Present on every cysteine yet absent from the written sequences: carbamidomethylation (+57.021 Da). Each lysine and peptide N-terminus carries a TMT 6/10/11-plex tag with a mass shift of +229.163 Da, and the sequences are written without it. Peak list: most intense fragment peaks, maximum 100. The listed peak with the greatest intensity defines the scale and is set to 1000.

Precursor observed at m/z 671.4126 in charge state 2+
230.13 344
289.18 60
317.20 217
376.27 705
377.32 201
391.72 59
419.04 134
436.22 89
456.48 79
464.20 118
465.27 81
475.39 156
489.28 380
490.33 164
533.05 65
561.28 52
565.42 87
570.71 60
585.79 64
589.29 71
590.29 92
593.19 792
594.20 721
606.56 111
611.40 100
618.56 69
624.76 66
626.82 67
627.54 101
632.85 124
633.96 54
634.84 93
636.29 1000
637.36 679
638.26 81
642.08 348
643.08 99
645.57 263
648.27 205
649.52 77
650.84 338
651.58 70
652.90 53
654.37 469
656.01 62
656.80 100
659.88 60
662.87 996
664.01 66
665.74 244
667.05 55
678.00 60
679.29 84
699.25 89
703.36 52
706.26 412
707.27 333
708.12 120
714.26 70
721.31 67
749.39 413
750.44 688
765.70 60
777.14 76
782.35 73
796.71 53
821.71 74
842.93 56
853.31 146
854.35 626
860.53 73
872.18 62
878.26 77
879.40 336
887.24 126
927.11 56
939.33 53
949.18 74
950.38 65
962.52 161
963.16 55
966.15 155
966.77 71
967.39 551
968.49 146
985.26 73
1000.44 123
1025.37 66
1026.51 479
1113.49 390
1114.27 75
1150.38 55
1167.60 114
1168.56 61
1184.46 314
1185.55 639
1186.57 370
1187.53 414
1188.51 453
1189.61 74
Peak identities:
y1 +K 376.27
y2 +I 489.28
y3 +F 636.29
y4 +I 749.39
b1 +S 317.20
b2 +F 464.20
b3 +E 593.19
b4 +I 706.26
b5 +F 853.31
y5-H2O 860.53
a1 289.18
a2 436.22
y1+i 377.32
y2+i 490.33
Putative peptide: SFEIFIK (firm)
PTMs: only the fixed ones | Calculated mass: 1340.8110 Da | Mass error: -0.2 ppm | Matched intensity: 24% | Protein match: Receptor-type tyrosine-protein phosphatase eta (Ptprj, Q64455) | Position in protein: 383-389 | Neutral mass: 1340.811 Da

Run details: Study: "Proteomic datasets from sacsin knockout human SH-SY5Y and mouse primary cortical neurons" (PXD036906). Source species: Mus musculus. Proteins were digested with trypsin. Note that fragmentation was by CID. Expect fragment mass errors of up to 0.5 m/z.